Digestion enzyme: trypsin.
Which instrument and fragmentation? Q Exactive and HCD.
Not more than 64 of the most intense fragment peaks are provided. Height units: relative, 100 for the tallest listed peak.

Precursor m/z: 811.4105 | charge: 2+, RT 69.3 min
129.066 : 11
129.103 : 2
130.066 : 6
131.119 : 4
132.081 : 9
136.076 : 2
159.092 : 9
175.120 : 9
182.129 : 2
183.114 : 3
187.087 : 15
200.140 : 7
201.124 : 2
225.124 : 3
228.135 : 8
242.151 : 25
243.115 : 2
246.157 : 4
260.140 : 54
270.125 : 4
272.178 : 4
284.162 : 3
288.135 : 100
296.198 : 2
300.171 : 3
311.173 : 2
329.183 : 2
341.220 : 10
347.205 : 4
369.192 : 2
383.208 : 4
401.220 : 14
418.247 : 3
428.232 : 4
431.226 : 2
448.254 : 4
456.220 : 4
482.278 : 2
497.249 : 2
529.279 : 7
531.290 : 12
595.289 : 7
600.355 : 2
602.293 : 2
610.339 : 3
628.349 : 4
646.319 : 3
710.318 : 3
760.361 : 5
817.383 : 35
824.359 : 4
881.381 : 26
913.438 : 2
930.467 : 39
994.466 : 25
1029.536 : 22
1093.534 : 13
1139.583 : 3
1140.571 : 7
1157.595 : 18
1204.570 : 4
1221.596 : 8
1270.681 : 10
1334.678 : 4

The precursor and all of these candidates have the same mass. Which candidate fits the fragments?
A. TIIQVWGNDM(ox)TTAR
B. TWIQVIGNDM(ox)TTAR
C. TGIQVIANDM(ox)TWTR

Option B, TWIQVIGNDM(ox)TTAR. The b and y ion matches total 8 for A, 16 for B and 2 for C.

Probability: 0.99
Interpreted peaks: 159.09 is imm(W), 175.12 is y1, 200.14 is int. QV-28, 228.14 is int. QV, 242.15 is int. IQ, 246.16 is y2, 260.14 is a2, 270.13 is b2-18, 272.18 is int. WI-28, 288.14 is b2, 300.17 is int. WI, 341.22 is int. IQV, 347.21 is y3, 383.21 is b3-18, 401.22 is b3, 428.23 is int. WIQ, 431.23 is y4-17, 448.25 is y4, 529.28 is b4, 531.29 is y5-64, 595.29 is y5, 600.36 is a5, 602.29 is y11-18^2, 610.34 is b5-18, 628.35 is b5, 646.32 is y6-64, 710.32 is y6, 760.36 is y7-64, 817.38 is y8-64, 824.36 is y7, 881.38 is y8, 930.47 is y9-64, 994.47 is y9, 1029.54 is y10-64, 1093.53 is y10, 1157.60 is y11-64, 1204.57 is y11-17, 1221.60 is y11, 1270.68 is y12-64, 1334.68 is y12